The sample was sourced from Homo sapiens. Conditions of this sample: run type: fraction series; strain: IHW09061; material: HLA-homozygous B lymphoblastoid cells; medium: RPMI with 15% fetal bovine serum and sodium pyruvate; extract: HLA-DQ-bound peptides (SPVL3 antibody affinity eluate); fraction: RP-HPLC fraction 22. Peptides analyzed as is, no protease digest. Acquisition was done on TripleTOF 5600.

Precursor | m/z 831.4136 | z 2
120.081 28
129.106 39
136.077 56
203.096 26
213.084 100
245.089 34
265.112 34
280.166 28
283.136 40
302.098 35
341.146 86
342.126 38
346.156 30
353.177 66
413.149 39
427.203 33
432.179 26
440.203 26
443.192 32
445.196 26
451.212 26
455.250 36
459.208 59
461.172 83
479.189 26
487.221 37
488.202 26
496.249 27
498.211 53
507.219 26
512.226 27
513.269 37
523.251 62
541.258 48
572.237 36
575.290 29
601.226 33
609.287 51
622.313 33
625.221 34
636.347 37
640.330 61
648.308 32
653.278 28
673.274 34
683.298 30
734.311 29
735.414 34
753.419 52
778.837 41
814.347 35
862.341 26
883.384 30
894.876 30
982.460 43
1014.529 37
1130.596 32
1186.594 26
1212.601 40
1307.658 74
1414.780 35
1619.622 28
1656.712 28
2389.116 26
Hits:
1. VPQDTVLFNDTIADN, fairly high, 90%
Molecular formula: C72H112N18O27
Matched intensity: 21%
Organism: Homo sapiens
Order not fixed by the main ion series: V1-D4, F8-N9, D10-N15
Interpreted peaks:
523.251: b5-H2O
640.330: b6
753.419: b7
541.258: b5
1212.601: b11-H2O
1014.529: b9
513.269: a5
302.098: y3-NH3
735.414: b7-H2O
622.313: b6-H2O
648.308: y6
120.081: F immonium
440.203: b4